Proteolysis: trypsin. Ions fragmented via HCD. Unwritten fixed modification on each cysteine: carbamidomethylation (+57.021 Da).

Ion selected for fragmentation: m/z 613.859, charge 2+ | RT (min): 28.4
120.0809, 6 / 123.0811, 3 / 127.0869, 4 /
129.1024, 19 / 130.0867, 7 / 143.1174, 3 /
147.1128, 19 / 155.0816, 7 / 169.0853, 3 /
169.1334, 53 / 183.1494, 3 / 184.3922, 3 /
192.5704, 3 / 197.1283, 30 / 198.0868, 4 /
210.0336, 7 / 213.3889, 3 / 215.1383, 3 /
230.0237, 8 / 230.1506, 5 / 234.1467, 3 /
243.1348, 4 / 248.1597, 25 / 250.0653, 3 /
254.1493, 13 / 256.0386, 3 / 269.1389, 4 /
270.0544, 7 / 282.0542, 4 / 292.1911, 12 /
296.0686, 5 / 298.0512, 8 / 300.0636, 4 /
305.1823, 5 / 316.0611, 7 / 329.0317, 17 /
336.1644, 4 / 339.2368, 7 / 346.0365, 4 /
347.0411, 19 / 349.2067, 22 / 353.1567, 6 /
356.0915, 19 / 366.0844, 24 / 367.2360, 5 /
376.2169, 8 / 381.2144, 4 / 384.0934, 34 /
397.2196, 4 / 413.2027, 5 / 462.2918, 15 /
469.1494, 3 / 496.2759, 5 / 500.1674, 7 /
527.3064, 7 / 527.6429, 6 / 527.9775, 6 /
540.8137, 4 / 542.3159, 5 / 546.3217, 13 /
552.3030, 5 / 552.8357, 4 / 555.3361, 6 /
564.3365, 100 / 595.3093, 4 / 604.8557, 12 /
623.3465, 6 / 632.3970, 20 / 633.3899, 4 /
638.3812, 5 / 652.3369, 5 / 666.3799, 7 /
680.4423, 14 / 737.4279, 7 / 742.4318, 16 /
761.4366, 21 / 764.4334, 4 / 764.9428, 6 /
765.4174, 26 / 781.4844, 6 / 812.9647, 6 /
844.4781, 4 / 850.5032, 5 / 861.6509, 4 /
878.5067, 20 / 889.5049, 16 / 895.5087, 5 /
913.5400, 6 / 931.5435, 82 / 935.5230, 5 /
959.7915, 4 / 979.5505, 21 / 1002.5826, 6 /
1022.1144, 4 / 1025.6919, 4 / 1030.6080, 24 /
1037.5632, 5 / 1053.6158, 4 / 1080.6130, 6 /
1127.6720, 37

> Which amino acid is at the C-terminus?
K (lysine).

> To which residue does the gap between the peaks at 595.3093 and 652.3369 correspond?
Subtraction gives 57.0276, which matches the residue mass of glycine (G) (57.0215).

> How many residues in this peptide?
12 residues long.

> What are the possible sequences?
[Acetyl]-GPVGLEGLLTTK, 90%

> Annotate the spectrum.
147.1128,y1 +K
248.1597,y2 +T
349.2067,y3 +T
462.2918,y4 +L
632.3970,y6 +GL
761.4366,y7 +E
931.5435,y9 +GL
1030.6080,y10 +V
1127.6720,y11 +P
564.3365,y11^2+
595.3093,b6
652.3369,b7 +G
765.4174,b8 +L
878.5067,b9 +L
979.5505,b10 +T
1080.6130,b11 +T
129.1024,y1-H2O
130.0867,y1-NH3
230.1506,y2-H2O
913.5400,y9-H2O
555.3361,y11-H2O^2+
850.5032,a9
604.8557,parent-H2O^2+
169.1334,internal-PV-CO
197.1283,internal-PV
215.1383,internal-LT
243.1348,internal-LE
254.1493,internal-PVG
367.2360,internal-PVGL
496.2759,internal-PVGLE